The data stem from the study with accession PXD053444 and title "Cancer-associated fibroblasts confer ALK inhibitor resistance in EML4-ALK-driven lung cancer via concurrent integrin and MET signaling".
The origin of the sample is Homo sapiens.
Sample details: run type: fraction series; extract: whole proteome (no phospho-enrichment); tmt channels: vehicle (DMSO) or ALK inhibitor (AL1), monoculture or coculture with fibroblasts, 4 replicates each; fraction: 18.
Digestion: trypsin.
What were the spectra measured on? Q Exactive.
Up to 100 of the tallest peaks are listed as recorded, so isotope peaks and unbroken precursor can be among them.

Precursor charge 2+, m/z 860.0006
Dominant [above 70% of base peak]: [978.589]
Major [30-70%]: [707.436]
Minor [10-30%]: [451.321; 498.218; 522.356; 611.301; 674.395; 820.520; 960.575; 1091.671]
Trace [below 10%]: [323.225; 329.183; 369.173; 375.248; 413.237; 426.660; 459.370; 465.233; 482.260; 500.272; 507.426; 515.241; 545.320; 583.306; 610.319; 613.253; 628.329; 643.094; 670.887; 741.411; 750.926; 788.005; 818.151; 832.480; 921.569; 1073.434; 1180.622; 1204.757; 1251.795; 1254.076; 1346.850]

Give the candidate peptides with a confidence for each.
QSLGELIGTLNAAK[TMTpro]
Chance of being right: 0.99

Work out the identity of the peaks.
329.183  b3
369.173  b4-NH3
413.237  int(LGEL)
451.321  y1
498.218  b5-NH3
515.241  b5
522.356  y2
610.319  b6-H2O
611.301  b6-NH3
628.329  b6
707.436  y4
741.411  b7
820.520  y5
921.569  y6
960.575  y7-H2O
978.589  y7
1091.671  y8
1180.622  b12-NH3
1204.757  y9

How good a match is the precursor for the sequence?
The expected m/z is 860.0022, making the error -1.9 ppm.

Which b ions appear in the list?
b3, b5, b6 and b7.